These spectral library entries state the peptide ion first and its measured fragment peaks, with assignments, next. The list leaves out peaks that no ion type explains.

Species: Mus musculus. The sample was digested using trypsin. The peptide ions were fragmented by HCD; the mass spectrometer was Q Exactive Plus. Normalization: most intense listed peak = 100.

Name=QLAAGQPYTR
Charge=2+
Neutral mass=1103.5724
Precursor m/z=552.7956
1. 863.4396 | 100 y8
2. 536.2855 | 83 y4
3. 86.0972 | 80 Imm-L/I
4. 543.7912 | 64 p-H2O²⁺
5. 721.3634 | 57 y6
6. 214.1553 | 44 a2
7. 792.4027 | 43 y7
8. 296.1611 | 40 b3-NH3
9. 175.1194 | 37 y1
10. 224.1397 | 25 b2-H2O
11. 84.0451 | 24 Imm-Q-NH3
12. 136.0761 | 24 Imm-Y
13. 101.0715 | 23 a1
14. 242.1509 | 19 b2
15. 367.1978 | 18 b4-NH3
16. 295.1778 | 15 b3-H2O
17. 313.1873 | 14 b3
18. 519.2599 | 12 y4-NH3
19. 225.1236 | 11 b2-NH3
END
Certainty: confident